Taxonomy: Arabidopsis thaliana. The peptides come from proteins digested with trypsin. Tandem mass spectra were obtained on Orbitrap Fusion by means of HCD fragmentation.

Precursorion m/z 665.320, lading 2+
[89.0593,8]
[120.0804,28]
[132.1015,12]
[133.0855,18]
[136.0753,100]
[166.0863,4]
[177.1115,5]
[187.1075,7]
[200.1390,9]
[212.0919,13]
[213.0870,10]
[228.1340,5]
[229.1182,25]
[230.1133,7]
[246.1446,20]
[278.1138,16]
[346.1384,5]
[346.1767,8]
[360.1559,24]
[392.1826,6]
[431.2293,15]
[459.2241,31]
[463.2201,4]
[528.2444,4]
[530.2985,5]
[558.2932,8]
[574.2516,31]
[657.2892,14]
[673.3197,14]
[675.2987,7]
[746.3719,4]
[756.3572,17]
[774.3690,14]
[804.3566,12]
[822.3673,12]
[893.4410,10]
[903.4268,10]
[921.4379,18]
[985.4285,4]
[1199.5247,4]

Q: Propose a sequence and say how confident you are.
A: VPDFVDTFYNL
Certainty: 0.99
Lower-ranked matches: none found

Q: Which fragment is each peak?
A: 132.1015 -> y1 +L; 246.1446 -> y2 +N; 459.2241 -> b4; 558.2932 -> b5 +V; 673.3197 -> b6 +D; 774.3690 -> b7 +T; 921.4379 -> b8 +F; 228.1340 -> y2-H2O; 229.1182 -> y2-NH3; 392.1826 -> y3-NH3; 756.3572 -> b7-H2O; 903.4268 -> b8-H2O; 431.2293 -> a4; 530.2985 -> a5; 746.3719 -> a7; 893.4410 -> a8; 213.0870 -> internal-PD; 278.1138 -> internal-YN; 360.1559 -> internal-PDF; 463.2201 -> internal-FVDT; 574.2516 -> internal-PDFVD; 675.2987 -> internal-PDFVDT; 120.0804 -> F immonium; 136.0753 -> Y immonium

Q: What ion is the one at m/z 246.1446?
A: The peak at m/z 246.1446 is y2: the last 2 residues (NL), charge 1+.

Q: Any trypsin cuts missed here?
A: None present.

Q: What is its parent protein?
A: 24-methylenesterol C-methyltransferase 2 (SMT2, Q39227), residues 70 to 80; the same sequence is also encoded elsewhere (other genes: 2).

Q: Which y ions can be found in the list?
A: y1 and y2.